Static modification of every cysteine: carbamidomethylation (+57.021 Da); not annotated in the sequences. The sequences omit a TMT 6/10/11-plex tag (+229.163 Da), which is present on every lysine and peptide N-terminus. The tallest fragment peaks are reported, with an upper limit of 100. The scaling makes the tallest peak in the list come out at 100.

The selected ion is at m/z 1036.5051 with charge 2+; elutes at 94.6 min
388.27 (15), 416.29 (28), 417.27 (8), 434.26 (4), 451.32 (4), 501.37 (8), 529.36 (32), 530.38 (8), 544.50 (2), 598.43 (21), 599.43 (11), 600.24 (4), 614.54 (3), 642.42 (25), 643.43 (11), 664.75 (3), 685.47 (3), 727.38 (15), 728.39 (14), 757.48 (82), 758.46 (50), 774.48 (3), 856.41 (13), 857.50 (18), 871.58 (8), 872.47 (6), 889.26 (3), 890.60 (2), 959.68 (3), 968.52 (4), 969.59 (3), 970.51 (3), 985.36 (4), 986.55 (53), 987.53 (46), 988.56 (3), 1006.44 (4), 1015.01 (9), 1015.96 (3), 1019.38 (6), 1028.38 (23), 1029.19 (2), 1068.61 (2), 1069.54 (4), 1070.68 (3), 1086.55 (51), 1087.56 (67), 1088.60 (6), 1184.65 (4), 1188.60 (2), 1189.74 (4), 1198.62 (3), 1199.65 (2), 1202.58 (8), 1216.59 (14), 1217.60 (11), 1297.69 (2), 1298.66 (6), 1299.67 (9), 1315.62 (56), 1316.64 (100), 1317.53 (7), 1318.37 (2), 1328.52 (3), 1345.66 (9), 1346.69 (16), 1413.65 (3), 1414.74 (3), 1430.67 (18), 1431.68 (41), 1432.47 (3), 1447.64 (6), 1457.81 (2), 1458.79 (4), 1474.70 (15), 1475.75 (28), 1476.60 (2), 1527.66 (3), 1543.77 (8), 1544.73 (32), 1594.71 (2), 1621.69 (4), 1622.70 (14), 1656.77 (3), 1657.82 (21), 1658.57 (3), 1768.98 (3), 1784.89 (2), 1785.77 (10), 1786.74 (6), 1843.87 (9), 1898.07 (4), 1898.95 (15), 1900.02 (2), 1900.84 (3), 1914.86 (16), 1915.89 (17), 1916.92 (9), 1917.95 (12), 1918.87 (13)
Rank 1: GEIIDNDTEEEFYLR (confident)
Error: +0.4 ppm; Matched intensity: 55%; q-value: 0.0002; Taxon: Homo sapiens; Residues whose order the peaks leave open: none
Marked peaks:
388.27  a2
416.29  b2
417.27  b2+i
434.26  y3-NH3
451.32  y3
501.37  a3
529.36  b3
530.38  b3+i
598.43  y4
599.43  y4+i
614.54  a4
642.42  b4
643.43  b4+i
727.38  y5
757.48  b5
758.46  b5+i
856.41  y6
871.58  b6
985.36  y7
986.55  b7
1068.61  y8-H2O
1086.55  y8
1087.56  b8
1088.60  b8+i
1188.60  a9
1198.62  b9-H2O
1216.59  b9
1217.60  b9+i
1297.69  y10-H2O
1298.66  y10-NH3
1315.62  y10
1345.66  b10
1413.65  y11-NH3
1414.74  y11-NH3+i
1430.67  y11
1457.81  b11-NH3
1474.70  b11
1543.77  y12
1621.69  b12
1656.77  y13
1784.89  b13
1785.77  y14
1786.74  y14+i
1898.07  b14

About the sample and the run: The sample comes from Homo sapiens. The sample: run type: fraction series; strain: Jurkat; material: cells; health: T-cell acute lymphoblastic leukemia cell line; time: 4 hours; tmt channels: vehicle (DMSO) x3, ALV1 1 µM, ALV2 1 µM; fraction: 23. Protease: trypsin. Precursors were fragmented using CID; instrument: Orbitrap Fusion Lumos. Fragment masses are of low resolution, good to about 0.5 m/z.